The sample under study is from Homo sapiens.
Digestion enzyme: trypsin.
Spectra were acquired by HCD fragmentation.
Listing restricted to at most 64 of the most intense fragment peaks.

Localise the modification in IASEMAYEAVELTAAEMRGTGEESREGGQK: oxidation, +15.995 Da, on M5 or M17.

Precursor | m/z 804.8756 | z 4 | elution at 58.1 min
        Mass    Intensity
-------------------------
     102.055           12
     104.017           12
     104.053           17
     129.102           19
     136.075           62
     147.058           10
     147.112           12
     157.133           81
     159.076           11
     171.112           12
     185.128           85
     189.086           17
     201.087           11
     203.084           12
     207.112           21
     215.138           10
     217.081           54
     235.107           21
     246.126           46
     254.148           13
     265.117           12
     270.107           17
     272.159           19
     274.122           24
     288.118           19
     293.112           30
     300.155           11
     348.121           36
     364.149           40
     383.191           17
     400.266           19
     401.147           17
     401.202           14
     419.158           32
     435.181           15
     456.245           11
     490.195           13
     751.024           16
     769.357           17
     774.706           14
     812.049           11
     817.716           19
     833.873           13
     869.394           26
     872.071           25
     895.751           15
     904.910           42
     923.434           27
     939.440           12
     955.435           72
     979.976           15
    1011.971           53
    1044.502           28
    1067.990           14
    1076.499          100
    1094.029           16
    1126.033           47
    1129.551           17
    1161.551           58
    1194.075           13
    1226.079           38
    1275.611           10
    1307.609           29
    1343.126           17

Answer: M17 (IASEMAYEAVELTAAEM(+15.99)RGTGEESREGGQK). Judged by y18 2+ at 955.435, y21 2+ at 1126.033 and y22 2+ at 1161.551, the fit is to M17 and not to M5.

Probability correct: 0.99
Identified fragments: [(102.055, "imm(E)"), (104.053, "imm(M)"), (129.102, "y1-H2O"), (136.075, "imm(Y)"), (147.112, "y1"), (157.133, "a2"), (159.076, "int(AS)"), (171.112, "int(AV)"), (185.128, "b2"), (189.086, "int(SE-CO)"), (201.087, "int(EA)"), (203.084, "int(MA)"), (207.112, "int(AY-CO)"), (215.138, "int(LT)"), (217.081, "int(SE)"), (235.107, "int(AY)"), (254.148, "b3-H2O"), (265.117, "int(YE-CO)"), (270.107, "int(ASE-H2O)"), (272.159, "b3"), (288.118, "int(ASE)"), (293.112, "int(YE)"), (300.155, "int(EAV)"), (348.121, "int(SEM)"), (364.149, "int(AYE)"), (383.191, "b4-H2O"), (401.202, "b4"), (419.158, "int(ASEM)"), (751.024, "y21 3+"), (769.357, "y14 2+"), (774.706, "y22 3+"), (817.716, "y23 3+"), (833.873, "y15 2+"), (869.394, "y16 2+"), (872.071, "y24 3+"), (895.751, "y25 3+"), (904.910, "y17 2+"), (923.434, "y18-CH4SO 2+"), (955.435, "y18 2+"), (979.976, "y19-CH4SO 2+"), (1011.971, "y19 2+"), (1067.990, "y20-NH3 2+"), (1076.499, "y10"), (1094.029, "y21-CH4SO 2+"), (1126.033, "y21 2+"), (1129.551, "y22-CH4SO 2+"), (1161.551, "y22 2+"), (1194.075, "y23-CH4SO 2+"), (1226.079, "y23 2+"), (1307.609, "b12"), (1343.126, "y25 2+")]